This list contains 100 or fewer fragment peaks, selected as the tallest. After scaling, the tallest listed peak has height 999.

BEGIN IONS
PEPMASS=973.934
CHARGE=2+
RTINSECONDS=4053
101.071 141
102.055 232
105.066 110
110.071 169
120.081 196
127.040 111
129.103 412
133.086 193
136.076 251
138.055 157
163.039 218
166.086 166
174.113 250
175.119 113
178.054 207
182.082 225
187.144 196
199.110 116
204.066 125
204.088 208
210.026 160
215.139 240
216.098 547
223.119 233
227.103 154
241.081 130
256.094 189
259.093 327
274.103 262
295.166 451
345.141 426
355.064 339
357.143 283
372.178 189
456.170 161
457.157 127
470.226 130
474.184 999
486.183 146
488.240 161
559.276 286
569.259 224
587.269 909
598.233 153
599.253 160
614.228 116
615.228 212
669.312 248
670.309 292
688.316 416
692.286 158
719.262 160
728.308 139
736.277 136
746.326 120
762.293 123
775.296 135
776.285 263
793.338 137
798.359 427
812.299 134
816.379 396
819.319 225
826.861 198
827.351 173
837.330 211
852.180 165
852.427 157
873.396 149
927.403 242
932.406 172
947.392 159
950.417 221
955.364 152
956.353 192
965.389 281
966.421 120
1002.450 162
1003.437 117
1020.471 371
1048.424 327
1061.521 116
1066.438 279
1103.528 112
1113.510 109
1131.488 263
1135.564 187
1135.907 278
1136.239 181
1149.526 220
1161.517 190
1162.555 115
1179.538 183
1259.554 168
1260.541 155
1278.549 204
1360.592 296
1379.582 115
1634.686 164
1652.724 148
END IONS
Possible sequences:
* SQEEITQGFEETGDTLY: 0.99
Chemical formula: C83H123N19O35
Cleavages seen: 13 of 16
From protein: Retinoic acid-induced protein 3 (GPRC5A, Q8NFJ5)
Residues: 301-317
Taxon: Homo sapiens
Measured neutral mass: 1945.853 Da
Interpreted peaks: {"182.082": "y1", "295.166": "y2", "669.312": "y6", "798.359": "y7", "927.403": "y8", "1131.488": "y10", "1259.554": "y11", "1360.592": "y12", "216.098": "b2", "345.141": "b3", "474.184": "b4", "587.269": "b5", "688.316": "b6", "816.379": "b7", "873.396": "b8", "1020.471": "b9", "1149.526": "b10", "1278.549": "b11", "1379.582": "b12", "456.170": "b4-H2O", "457.157": "b4-NH3", "569.259": "b5-H2O", "670.309": "b6-H2O", "1002.450": "b9-H2O", "1003.437": "b9-NH3", "1260.541": "b11-H2O", "1634.686": "b15-H2O", "559.276": "a5", "187.144": "int(IT-CO)", "215.139": "int(IT)", "241.081": "int(EE-H2O)", "256.094": "int(TGD-H2O)", "259.093": "int(EE)", "274.103": "int(TGD)", "372.178": "int(EEI)", "101.071": "Q immonium", "102.055": "E immonium", "120.081": "F immonium", "136.076": "Y immonium"}

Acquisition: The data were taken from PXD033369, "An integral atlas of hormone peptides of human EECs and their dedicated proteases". Sample origin: Homo sapiens. The sample: genotype: CPE knockout. Undigested sample; no protease applied. These spectra were measured on Orbitrap Exploris 480.